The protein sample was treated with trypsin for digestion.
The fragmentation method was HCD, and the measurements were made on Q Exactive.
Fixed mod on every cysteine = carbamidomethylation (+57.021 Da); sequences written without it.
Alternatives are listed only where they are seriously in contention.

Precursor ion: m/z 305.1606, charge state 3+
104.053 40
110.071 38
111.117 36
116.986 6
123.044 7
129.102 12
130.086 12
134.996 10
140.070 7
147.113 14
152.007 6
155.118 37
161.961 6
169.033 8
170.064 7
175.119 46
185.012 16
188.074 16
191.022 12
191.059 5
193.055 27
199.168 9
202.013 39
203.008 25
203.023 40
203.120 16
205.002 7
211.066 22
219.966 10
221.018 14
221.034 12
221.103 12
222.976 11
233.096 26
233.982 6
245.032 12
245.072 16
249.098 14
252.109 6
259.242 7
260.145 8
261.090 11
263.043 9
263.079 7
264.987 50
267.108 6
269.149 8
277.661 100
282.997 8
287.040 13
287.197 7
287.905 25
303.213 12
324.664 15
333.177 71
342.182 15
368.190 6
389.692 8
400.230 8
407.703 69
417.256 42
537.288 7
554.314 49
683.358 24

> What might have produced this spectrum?
VMEHNKR
Confidence in the match: 0.99

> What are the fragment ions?
175.12 [y1], 303.21 [y2], 417.26 [y3], 554.31 [y4], 277.66 [y4++], 683.36 [y5], 342.18 [y5++], 407.70 [y6++], 400.23 [y3-NH3], 537.29 [y4-NH3], 269.15 [y4-NH3++], 333.18 [y5-H2O++], 203.12 [a2], 233.10 [int(ME-CO)], 249.10 [int(EH-H2O)], 252.11 [int(HN)], 261.09 [int(ME)], 267.11 [int(EH)], 104.05 [imm. M], 110.07 [imm. H]